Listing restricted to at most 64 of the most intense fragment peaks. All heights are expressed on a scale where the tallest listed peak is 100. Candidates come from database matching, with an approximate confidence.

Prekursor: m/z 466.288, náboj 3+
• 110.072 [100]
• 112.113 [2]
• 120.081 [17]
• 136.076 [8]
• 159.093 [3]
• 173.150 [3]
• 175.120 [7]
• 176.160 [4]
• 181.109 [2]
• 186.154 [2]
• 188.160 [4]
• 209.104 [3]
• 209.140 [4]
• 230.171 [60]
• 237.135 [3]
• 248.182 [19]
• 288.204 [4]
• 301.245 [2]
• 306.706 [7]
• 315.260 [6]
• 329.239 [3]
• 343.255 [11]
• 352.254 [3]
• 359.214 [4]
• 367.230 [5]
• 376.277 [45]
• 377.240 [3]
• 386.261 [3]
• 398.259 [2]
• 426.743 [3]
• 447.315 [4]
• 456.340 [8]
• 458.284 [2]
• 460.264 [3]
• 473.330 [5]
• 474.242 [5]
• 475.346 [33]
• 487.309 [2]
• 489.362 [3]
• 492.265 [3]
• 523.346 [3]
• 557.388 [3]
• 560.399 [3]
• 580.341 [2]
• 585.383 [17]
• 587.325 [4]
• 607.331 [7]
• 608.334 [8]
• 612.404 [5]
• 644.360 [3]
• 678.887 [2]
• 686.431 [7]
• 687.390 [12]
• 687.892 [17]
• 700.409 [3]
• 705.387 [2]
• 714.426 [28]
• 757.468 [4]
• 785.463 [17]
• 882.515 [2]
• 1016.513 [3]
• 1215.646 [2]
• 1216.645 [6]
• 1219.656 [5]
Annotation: 376.277 = y1 +K[TMT6plex], 475.346 = y2 +V, 612.404 = y3 +H, 306.706 = y3 2+, 343.255 = b1 +[TMT6plex]-L, 456.340 = b2 +L, 585.383 = b3 +E, 714.426 = b4 +E, 785.463 = b5 +A, 315.260 = a1, 557.388 = a3, 686.431 = a4, 757.468 = a5, 181.109 = AH-CO internal, 209.104 = AH internal, 209.140 = HV-CO internal, 237.135 = HV internal, 110.072 = Imm-H, 230.171 = whole tag
Best candidate: [TMT6plex]-LLEEAHVK[TMT6plex]
Estimated confidence: 0.99
Share of listed intensity explained: 63%; Backbone bonds with an ion: 7 of 7; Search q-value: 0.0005; Source protein: C-1-tetrahydrofolate synthase, mitochondrial (MIS1, P09440); Position in protein: 184-191; Organism: Saccharomyces cerevisiae; Neutral mass: 1395.842 Da; Stretches of unproven order: none

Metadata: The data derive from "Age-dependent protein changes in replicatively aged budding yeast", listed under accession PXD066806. The sample was obtained from Saccharomyces cerevisiae. The study asks which nuclear proteins change in abundance in the earliest stages of replicative aging in budding yeast. Nuclei from young daughter cells (about 0-2 generations) and moderately aged mother cells (about 6-7 generations) from mini-chemostat aging devices were compared by TMT proteomics, with 5 biological replicates per group multiplexed together. Nuclei isolated with a kit, bead-beaten in urea buffer, reduced, alkylated, methanol/chloroform precipitated, trypsin digested, C18 desalted, TMT labelled and pooled; nano C18 LC, 2 h gradient, Q Exactive HF-X, HCD MS2. The sample: strain: BY4743 (diploid); material: isolated nuclei. enzyme=trypsin.